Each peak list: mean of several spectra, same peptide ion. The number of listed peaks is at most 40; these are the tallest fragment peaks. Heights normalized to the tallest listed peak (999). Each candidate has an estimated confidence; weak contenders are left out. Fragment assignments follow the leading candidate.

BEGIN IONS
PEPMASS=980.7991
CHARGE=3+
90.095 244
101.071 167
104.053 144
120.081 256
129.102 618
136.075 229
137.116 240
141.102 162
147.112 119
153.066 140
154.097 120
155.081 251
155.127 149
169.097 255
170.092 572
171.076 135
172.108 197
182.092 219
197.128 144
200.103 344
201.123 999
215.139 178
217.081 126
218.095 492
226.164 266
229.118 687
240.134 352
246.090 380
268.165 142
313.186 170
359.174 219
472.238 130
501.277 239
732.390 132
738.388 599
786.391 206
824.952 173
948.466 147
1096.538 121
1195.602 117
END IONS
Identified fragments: 101.071 -> a1, 104.053 -> imm(M), 129.102 -> y1-H2O, 136.075 -> imm(Y), 147.112 -> y1, 172.108 -> a2, 182.092 -> b2-H2O, 200.103 -> b2, 201.123 -> y2-NH3, 313.186 -> b3, 501.277 -> b5
Suggested sequence: QAITSAGTGC[+57.0215]M[+57.0215]AALDAER[+57.0215]YLD[+57.0215]GLADAK (0.15); or QAITSAGTGC[+57.0215]M[+57.0215]AALDAE[+57.0215]R[+57.0215]YLDGLADAK (0.10); or QAITSAGTGC[+57.0215]M[+57.0215]AALDAER[+57.0215]YLDGLAD[+57.0215]AK (0.10); or QAITSAGTGC[+57.0215]M[+57.0215]AALD[+57.0215]AER[+57.0215]YLDGLADAK (0.10)
The doubt is over which residue is modified.

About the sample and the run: The sample analysed here came from Escherichia coli. Ion dissociation was performed by HCD.